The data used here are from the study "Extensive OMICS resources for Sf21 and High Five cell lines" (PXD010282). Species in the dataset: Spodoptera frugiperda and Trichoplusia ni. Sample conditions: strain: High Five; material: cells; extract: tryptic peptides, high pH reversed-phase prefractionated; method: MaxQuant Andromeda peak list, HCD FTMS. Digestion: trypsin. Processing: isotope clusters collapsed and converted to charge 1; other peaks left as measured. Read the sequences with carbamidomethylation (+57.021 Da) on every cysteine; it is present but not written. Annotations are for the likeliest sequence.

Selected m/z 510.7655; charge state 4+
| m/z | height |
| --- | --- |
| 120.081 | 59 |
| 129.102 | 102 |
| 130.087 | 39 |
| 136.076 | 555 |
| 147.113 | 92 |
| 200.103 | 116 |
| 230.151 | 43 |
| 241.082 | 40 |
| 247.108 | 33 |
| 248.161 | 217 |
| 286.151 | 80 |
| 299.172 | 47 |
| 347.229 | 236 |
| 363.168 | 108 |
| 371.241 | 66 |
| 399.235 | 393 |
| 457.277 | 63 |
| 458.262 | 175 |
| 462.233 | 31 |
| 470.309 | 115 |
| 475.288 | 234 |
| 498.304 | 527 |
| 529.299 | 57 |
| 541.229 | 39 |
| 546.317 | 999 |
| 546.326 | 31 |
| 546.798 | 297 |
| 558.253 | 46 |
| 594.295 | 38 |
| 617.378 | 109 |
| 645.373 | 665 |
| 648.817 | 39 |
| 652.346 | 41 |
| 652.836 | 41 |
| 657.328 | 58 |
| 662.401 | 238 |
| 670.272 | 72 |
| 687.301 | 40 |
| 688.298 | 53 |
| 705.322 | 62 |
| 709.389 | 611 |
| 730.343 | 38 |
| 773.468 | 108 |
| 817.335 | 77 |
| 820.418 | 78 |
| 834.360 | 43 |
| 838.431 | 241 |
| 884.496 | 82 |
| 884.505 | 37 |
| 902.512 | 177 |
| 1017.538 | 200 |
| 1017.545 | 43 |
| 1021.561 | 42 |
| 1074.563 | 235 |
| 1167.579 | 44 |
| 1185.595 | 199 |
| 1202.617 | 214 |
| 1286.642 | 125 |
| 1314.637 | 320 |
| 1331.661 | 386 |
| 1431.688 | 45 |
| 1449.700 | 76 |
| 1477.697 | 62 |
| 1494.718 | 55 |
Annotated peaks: 147.113 y1 | 248.161 y2 | 347.229 y3 | 475.288 y4 | 546.326 y5 | 709.389 y6 | 838.431 y7 | 286.151 b2 | 399.235 b3 | 498.304 b4 | 645.373 b5 | 773.468 b6 | 902.512 b7 | 1017.538 b8 | 1074.563 b9 | 1202.617 b10 | 1331.661 b11 | 1494.718 b12 | 129.102 y1-H2O | 130.087 y1-NH3 | 230.151 y2-H2O | 457.277 y4-H2O | 458.262 y4-NH3 | 529.299 y5-NH3 | 820.418 y7-H2O | 884.496 b7-H2O | 1185.595 b10-NH3 | 1314.637 b11-NH3 | 657.328 b11-H2O(2+) | 1477.697 b12-NH3 | 371.241 a3 | 470.309 a4 | 617.378 a5 | 200.103 int(AQ) | 299.172 int(AQV) | 363.168 int(YAQ) | 462.233 int(YAQV) | 120.081 Imm-F | 136.076 Imm-Y
Candidate sequences:
1) RELVFKEDGQEYAQVTK | 99%
Formula: C90H142N24O30
Calculated mass: 2039.0324 Da
Error: +0.3 ppm
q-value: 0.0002
From protein: Eukaryotic translation initiation factor 4C (LOC118267011, A0A2H1WP48)
Protein positions: 24-40